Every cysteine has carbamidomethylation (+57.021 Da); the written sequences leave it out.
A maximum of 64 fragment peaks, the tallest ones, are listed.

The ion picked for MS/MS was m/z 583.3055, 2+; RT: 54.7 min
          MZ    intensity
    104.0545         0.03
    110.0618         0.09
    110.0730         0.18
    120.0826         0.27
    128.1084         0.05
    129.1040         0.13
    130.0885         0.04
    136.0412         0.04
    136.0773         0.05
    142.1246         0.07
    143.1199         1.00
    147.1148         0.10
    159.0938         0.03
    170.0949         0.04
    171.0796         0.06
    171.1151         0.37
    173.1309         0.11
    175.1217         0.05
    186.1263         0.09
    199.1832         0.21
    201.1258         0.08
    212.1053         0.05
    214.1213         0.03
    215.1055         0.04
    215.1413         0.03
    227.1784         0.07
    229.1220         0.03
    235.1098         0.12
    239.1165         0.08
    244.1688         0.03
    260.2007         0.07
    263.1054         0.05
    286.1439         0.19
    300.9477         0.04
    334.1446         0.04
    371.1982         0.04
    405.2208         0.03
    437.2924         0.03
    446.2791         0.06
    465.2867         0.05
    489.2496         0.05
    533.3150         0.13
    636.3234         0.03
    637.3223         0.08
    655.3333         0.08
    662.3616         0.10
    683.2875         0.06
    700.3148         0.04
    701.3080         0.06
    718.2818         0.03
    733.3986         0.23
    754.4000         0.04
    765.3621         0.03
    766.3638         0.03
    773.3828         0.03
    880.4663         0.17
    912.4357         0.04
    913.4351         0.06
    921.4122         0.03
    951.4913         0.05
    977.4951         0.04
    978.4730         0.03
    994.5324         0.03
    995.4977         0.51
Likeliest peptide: AVDFAESWLK 0.99
Chemical formula: C55H80N12O16; Precursor mass error: +12.8 ppm; Bonds covered: 8 of 9; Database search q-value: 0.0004; Source protein: Aminoglycoside N(3)-acetyltransferase (RAK27_07760, A0AAW9K291); Precursor neutral mass: 1164.596 Da
Annotated peaks: y1 147.1148, y2 260.2007, y3 446.2791, y4 533.3150, y5 662.3616, y6 733.3986, y7 880.4663, y8 995.4977, b2 171.1151, b3 286.1439, y1-H2O 129.1040, y1-NH3 130.0885, y8-H2O 977.4951, y8-NH3 978.4730, y8-H2O++ 489.2496, a2 143.1199, internal VD 215.1055, internal DF-CO 235.1098, internal DF 263.1054, internal DFA 334.1446, F immonium 120.0826, W immonium 159.0938

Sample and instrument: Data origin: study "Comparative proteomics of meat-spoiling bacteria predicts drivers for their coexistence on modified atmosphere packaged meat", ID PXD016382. Sample conditions: material: bacterial cells; medium: meat simulation medium; time: exponential growth phase. The proteins had been digested by trypsin. The spectra come from Q Exactive HF-X, and fragmentation was by HCD.